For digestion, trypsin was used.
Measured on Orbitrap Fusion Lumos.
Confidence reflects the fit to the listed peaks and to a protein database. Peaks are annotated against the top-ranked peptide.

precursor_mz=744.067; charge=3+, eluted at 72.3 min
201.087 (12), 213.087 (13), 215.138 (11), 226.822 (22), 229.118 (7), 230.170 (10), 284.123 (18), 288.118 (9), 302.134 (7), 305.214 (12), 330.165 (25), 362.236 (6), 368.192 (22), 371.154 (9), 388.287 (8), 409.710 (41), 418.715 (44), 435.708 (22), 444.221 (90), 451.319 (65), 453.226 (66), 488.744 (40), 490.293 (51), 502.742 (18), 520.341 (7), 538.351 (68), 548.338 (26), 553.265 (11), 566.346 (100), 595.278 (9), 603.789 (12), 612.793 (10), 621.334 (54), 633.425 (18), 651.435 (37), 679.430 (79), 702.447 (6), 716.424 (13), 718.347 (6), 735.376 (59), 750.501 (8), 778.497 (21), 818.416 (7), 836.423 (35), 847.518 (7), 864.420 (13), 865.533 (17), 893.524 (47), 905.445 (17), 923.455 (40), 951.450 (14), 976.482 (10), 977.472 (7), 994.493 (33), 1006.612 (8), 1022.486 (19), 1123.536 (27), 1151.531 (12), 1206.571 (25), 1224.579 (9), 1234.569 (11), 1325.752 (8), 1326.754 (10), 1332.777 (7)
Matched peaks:
566.346  y2
679.430  y3
451.319  y1
735.376  b4
621.334  b3
490.293  b2
893.524  y5
923.455  b6
836.423  b5
994.493  b7
1123.536  b8
548.338  y2-H2O
330.165  internal TID
1206.571  b9-H2O
778.497  y4
284.123  internal AET-H2O
905.445  b6-H2O
201.087  internal AE
305.214  intact tag
215.138  internal TI
976.482  b7-H2O
288.118  internal SAE
1224.579  b9
1006.612  y6
977.472  b7-NH3
229.118  internal ID
302.134  internal AET
818.416  b5-H2O
718.347  b4-NH3
362.236  b1
Plausible peptides:
1. (+304.21)-GQMNTSAETIDVLS(+27.99)K(+304.21)	leaning
Precursor neutral mass: 2229.179 Da